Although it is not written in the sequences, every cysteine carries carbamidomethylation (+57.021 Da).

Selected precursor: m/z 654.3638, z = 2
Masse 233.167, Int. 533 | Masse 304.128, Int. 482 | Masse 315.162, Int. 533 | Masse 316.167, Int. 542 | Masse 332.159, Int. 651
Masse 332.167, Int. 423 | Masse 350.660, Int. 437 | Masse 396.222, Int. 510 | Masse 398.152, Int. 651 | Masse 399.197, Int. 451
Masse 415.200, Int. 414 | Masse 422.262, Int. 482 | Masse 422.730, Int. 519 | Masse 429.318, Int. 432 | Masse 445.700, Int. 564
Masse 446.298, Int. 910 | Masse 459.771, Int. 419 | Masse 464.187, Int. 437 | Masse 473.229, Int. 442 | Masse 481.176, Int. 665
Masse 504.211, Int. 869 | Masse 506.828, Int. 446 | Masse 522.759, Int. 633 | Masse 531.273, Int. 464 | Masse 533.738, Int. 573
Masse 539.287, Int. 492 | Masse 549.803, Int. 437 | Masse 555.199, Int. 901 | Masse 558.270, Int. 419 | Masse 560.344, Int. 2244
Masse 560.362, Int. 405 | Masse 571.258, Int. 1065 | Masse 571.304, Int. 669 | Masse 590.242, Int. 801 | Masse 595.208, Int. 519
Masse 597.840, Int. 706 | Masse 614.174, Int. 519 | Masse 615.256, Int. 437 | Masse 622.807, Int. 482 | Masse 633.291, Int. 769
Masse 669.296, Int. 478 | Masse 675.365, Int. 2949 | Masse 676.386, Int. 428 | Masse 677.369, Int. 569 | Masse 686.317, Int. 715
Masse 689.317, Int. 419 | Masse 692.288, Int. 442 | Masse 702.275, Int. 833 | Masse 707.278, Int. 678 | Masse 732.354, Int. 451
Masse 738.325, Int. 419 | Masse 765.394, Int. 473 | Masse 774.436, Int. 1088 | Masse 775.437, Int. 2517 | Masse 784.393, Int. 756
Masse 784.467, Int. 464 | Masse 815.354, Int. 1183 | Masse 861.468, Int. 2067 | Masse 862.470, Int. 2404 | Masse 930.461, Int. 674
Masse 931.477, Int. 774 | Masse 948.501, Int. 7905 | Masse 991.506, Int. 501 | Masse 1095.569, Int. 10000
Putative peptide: IVFSSVDNSLVK - very strong, 99%
Elemental formula: C59H98N14O19
Calculated monoisotopic mass: 1306.7133 Da
Error: -0.2 ppm
Bond coverage: 7 of 11
Order not fixed by the main ion series: I1-V2, S9-K12
What each peak is: 446.298 = y4, 560.344 = y5, 675.365 = y6, 774.436 = y7, 861.468 = y8, 948.501 = y9, 1095.569 = y10, 931.477 = y9-NH3, 539.287 = y10-H2O++

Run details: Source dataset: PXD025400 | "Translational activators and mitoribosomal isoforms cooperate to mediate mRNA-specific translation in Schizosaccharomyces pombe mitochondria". Biological source: Schizosaccharomyces pombe 927. Conditions of this sample: material: mitochondria; extract: anti-cMyc immunoprecipitate. Digested with trypsin. Acquisition instrument: timsTOF Pro.